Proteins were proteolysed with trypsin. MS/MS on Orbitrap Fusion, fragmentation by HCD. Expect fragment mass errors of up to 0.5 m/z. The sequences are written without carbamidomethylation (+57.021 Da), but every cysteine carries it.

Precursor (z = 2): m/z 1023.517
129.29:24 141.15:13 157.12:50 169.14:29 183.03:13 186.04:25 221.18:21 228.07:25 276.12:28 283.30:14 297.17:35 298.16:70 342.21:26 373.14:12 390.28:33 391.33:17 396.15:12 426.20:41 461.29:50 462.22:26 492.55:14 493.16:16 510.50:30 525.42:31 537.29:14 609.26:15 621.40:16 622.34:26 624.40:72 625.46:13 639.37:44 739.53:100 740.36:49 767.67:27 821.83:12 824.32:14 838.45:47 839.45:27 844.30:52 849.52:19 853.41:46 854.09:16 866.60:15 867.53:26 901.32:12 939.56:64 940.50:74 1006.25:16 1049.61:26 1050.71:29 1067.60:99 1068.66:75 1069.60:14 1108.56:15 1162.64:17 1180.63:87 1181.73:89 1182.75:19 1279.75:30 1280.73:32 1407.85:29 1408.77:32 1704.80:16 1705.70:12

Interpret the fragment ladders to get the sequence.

The neutral mass calculated from the precursor m/z 1023.517 and charge 2+ is 2045.019 Da.

y ions, from the C-terminus, starting at water plus a proton (19.018):
y2 276.12: +257.10 = a mass that would fit A + W, or C(+57.02) + P, or E + K/Q, or R + T
y3 390.28: +114.16 = N
y4 461.29: +71.01 = A
y5 624.40: +163.11 = Y
y6 739.53: +115.13 = D
y7 838.45: +98.92 = V
y8 939.56: +101.11 = T
y9 1067.60: +128.04 = K/Q
y10 1180.63: +113.03 = L/I
y11 1279.75: +99.12 = V
y12 1407.85: +128.10 = K/Q
y? 1704.80: +296.95 = a mass that would fit C(+57.02) + H
From the final y ion to the full peptide (MH+): 341.23 = residues left unassigned

b series, read from the N-terminus, beginning at a proton (1.007):
b? 157.12: +156.11 = a mass that would fit R, or G + V
b? 228.07: +70.95 = A
b? 342.21: +114.14 = N
b? 510.50: +168.29 = a mass that would fit A + P
b? 639.37: +128.87 = E
b? 866.60: +227.23 = a mass that would fit A + R, or K/Q + V, or L/I + N

Sequence with mass gaps: [gap 156.11]AN[gap 168.29]E(K/Q)VL(K/Q)TVDYAN[gap 257.10]. I and L are not distinguished.

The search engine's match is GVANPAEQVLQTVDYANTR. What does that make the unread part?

156.11 Da is GV, whose residues add up to 156.090.
168.29 Da is PA, whose residues add up to 168.090.
257.10 Da is TR, whose residues add up to 257.149.
Its calculated mass is 2045.018 Da, and the precursor gives 2045.019.

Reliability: 0.99
Marked peaks:
m/z 129.29: a2
m/z 157.12: b2
m/z 228.07: b3
m/z 276.12: y2
m/z 342.21: b4
m/z 390.28: y3
m/z 461.29: y4
m/z 510.50: b6
m/z 621.40: b7-H2O
m/z 622.34: b7-NH3
m/z 624.40: y5
m/z 625.46: y5 M+1
m/z 639.37: b7
m/z 739.53: y6
m/z 740.36: y6 M+1
m/z 838.45: y7
m/z 839.45: y7 M+1
m/z 849.52: b9-NH3
m/z 853.41: y15++
m/z 866.60: b9
m/z 939.56: y8
m/z 1049.61: y9-H2O
m/z 1067.60: y9
m/z 1068.66: y9 M+1
m/z 1162.64: y10-H2O
m/z 1180.63: y10
m/z 1279.75: y11
m/z 1407.85: y12
m/z 1704.80: y15
m/z 1705.70: y15 M+1